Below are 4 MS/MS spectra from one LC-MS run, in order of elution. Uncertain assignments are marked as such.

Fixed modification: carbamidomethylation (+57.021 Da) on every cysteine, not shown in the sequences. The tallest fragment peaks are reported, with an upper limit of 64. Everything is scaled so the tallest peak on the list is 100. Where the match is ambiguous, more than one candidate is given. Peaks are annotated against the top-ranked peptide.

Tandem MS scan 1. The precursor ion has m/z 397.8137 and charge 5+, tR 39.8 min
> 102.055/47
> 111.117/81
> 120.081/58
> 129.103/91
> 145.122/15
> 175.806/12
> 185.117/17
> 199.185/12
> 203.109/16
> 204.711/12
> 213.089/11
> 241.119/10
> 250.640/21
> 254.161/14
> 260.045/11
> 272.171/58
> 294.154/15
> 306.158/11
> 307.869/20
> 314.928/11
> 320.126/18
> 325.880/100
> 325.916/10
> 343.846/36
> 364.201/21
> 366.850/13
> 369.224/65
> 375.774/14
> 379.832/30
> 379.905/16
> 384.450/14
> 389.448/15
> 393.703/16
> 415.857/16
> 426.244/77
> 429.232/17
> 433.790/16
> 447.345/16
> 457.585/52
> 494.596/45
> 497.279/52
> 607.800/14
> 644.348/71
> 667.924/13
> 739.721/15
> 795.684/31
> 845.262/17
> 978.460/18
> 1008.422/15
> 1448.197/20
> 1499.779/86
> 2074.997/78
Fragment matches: 272.171 -> y2 +RP; 369.224 -> y3 +P; 185.117 -> y3++; 426.244 -> y4 +G; 497.279 -> y5 +A; 644.348 -> y6 +F; 457.585 -> y12+++; 1499.779 -> y13 +E; 254.161 -> y2-H2O; 241.119 -> b2-NH3; 102.055 -> E immonium; 120.081 -> F immonium
Top candidate: KEEVEFRSHAKFAGPRP (confidence 90%)
Modified residues: none
Chemical formula: C89H137N27O25
Monoisotopic mass: 1984.0279 Da
Measured neutral mass: 1984.032 Da

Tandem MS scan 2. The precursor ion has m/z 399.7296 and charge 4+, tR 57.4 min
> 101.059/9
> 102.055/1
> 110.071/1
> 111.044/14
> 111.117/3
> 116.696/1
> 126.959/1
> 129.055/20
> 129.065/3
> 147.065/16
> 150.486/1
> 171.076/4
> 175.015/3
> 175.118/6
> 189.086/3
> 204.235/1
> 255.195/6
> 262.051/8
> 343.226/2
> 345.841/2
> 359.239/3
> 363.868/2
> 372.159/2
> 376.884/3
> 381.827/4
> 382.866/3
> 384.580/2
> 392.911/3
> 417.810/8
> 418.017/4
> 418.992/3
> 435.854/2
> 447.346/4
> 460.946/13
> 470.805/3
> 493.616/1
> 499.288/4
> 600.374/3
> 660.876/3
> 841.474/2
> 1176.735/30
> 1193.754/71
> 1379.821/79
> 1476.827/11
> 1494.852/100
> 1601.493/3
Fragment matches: 175.118 -> y1 +R; 359.239 -> y3 +LA; 600.374 -> y6 +GAL; 470.805 -> y9++ +ARL; 1193.754 -> y11 +PR; 1379.821 -> y13 +GE; 1494.852 -> y14 +D; 1176.735 -> y11-NH3; 1476.827 -> y14-H2O; 189.086 -> a2; 129.065 -> int. GA; 102.055 -> E immonium
Top candidate: TDGEPRARLGALLAR (confidence 99%)
Modified residues: none
Chemical formula: C67H118N24O21
Monoisotopic mass: 1594.8903 Da
Measured neutral mass: 1594.889 Da

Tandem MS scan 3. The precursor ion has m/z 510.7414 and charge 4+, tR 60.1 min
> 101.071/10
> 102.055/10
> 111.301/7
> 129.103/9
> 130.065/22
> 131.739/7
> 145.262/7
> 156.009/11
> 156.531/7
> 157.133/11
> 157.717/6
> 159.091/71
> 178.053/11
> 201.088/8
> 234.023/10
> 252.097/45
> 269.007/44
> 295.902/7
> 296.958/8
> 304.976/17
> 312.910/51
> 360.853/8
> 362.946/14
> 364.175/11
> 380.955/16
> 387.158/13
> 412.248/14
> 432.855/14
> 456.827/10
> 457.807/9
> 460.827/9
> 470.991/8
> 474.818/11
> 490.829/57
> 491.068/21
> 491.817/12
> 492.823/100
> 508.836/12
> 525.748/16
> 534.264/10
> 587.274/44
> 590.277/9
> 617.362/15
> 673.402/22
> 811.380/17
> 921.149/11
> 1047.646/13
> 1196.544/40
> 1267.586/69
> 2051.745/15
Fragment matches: 811.380 -> y6; 534.264 -> y8++ +QQ; 1196.544 -> y9 +E; 1267.586 -> y10 +A; 387.158 -> b3 +DDR; 587.274 -> b5 +VT; 525.748 -> y8-NH3++; 590.277 -> y9-NH3++; 101.071 -> Q immonium; 102.055 -> E immonium; 159.091 -> W immonium
Top candidate: DDRVTWAEQQYEKERS (confidence 90%)
Modified residues: none
Chemical formula: C86H130N26O32
Monoisotopic mass: 2038.9344 Da
Measured neutral mass: 2038.936 Da

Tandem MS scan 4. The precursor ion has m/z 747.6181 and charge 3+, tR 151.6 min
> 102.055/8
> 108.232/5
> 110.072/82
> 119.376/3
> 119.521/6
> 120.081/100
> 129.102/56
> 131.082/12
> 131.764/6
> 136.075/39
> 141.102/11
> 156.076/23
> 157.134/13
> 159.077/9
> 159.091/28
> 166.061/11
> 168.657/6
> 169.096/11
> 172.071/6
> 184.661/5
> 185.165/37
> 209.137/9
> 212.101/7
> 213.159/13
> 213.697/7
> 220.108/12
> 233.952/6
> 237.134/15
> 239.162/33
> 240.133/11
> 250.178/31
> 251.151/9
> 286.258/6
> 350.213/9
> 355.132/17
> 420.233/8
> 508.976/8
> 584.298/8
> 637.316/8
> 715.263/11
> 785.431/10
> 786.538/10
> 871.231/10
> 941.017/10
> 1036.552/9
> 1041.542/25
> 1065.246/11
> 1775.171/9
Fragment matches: no ion series assigned
Top candidate: unassigned
Measured neutral mass: 2239.832 Da

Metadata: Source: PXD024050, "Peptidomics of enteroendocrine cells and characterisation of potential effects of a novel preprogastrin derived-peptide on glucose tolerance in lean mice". The sample material stems from Mus musculus. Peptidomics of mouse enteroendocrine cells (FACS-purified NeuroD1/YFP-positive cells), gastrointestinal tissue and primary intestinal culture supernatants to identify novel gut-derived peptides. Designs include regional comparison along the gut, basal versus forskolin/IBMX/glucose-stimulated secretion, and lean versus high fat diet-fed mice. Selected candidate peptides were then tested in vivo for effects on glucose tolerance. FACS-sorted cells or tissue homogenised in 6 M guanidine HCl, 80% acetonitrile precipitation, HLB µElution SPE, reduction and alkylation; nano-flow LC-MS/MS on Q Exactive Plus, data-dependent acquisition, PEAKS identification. Take into account that no protease digestion was applied to these peptides.